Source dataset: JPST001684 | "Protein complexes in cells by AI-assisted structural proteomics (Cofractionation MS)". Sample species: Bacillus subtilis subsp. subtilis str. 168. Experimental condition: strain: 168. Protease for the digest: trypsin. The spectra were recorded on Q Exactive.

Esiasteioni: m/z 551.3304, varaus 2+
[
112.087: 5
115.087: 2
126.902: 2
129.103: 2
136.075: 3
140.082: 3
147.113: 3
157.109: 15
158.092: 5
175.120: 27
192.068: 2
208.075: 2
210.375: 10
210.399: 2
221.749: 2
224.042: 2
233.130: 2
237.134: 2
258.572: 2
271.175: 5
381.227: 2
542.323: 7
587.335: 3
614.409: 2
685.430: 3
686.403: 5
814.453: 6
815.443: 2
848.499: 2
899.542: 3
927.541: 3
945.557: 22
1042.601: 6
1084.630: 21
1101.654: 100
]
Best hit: RPYAVVQLR
Estimated probability: 99%
Next best: none found
Modifications: none | Chemical formula: C50H84N16O12 | Calculated monoisotopic mass: 1100.6455 Da | Mass error: +0.7 ppm | Intensity explained: 76% | Cleavages seen: 8 of 8
Fragment ions:
[
112.087: 5 (immonium R-NH3)
115.087: 2 (unknown)
126.902: 2 (unknown)
129.103: 2 (unknown)
136.075: 3 (immonium Y)
140.082: 3 (unknown)
147.113: 3 (unknown)
157.109: 15 (y1-H2O)
158.092: 5 (y1-NH3)
175.120: 27 (y1)
192.068: 2 (unknown)
208.075: 2 (unknown)
210.375: 10 (unknown)
210.399: 2 (unknown)
221.749: 2 (unknown)
224.042: 2 (unknown)
233.130: 2 (unknown)
237.134: 2 (b2-NH3)
258.572: 2 (unknown)
271.175: 5 (y2-NH3)
381.227: 2 (unknown)
542.323: 7 (precursor-H2O++)
587.335: 3 (b5)
614.409: 2 (y5)
685.430: 3 (y6)
686.403: 5 (b6)
814.453: 6 (b7)
815.443: 2 (unknown)
848.499: 2 (y7)
899.542: 3 (unknown)
927.541: 3 (b8)
945.557: 22 (y8)
1042.601: 6 (unknown)
1084.630: 21 (unknown)
1101.654: 100 (precursor)
]